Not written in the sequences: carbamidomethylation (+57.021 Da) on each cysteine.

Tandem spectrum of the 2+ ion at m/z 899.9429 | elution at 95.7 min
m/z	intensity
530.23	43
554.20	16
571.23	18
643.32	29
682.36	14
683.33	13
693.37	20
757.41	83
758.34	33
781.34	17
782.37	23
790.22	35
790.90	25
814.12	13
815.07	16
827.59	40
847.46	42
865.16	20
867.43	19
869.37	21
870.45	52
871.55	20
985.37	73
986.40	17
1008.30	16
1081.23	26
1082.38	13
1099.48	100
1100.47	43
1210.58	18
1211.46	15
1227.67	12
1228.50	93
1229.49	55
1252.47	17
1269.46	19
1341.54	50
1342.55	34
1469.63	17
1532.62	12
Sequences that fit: {"SNQQLENDLNLM[Oxidation]DIK[Label:13C(6)15N(2)]": "very high, 99%"}
Modified residues: oxidation on M12 and a heavy SILAC label on K15; Elemental formula: C67[13C]6H123N19[15N]2O29S; Intensity explained: 68%; Bond coverage: 9 of 14; Neutral mass: 1797.871 Da; Order not fixed by the main ion series: S1-Q3, M12-K15
Annotation:
y4 530.23
y5 643.32
y6 757.41
y7 870.45
y8 985.37
y9 1099.48
y10 1228.50
y11 1341.54
y12 1469.63
b5 571.23
b11 1269.46
y10-H2O 1210.58
b5-NH3 554.20
b6-H2O 682.36
b11-NH3 1252.47
y6 iso1 758.34
y7 iso1 871.55
y8 iso1 986.40
y9 iso1 1100.47
y10 iso1 1229.49
y11 iso1 1342.55

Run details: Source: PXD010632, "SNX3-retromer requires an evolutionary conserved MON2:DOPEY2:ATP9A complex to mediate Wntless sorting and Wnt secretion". The sample was prepared from Homo sapiens. The sample: strain: RPE-1; material: cell lysate; extract: GFP nanotrap immunoprecipitation; silac channels: GFP (light), GFP-SNX3 (medium), GFP-SNX12 (heavy). Proteolysis was carried out with trypsin. The measurements used LTQ Orbitrap Velos as the mass spectrometer and CID for fragmentation. The fragment scans are low resolution (about ±0.5 m/z).